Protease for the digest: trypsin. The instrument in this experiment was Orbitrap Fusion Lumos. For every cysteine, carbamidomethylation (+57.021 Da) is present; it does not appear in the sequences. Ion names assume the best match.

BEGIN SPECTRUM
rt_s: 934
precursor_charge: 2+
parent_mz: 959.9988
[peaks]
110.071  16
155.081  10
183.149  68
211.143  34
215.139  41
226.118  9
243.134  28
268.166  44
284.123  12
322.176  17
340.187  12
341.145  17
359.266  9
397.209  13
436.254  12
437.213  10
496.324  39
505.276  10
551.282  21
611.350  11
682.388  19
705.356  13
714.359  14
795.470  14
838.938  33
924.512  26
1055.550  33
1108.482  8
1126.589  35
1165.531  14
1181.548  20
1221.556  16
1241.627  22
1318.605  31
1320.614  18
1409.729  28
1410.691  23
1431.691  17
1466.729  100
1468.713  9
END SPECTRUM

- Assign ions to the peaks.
  110.07  imm. H
155.08  int. GP
183.15  int. LP-CO
211.14  int. LP
215.14  a2
226.12  int. GPA
243.13  b2
268.17  int. PLG
284.12  int. PAD
322.18  b3-H2O
340.19  b3
341.15  int. GPAD
359.27  y3
436.25  int. PLGPA
437.21  int. LADH
496.32  y4
551.28  int. PLGPAD
611.35  y5
682.39  y6
705.36  y13(2+)
795.47  y7
838.94  y16(2+)
924.51  y8
1055.55  y9
1126.59  y10
1241.63  y11
1466.73  y14

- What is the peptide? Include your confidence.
  1) ELPLGPADAMELADHLVK (prob. 0.99)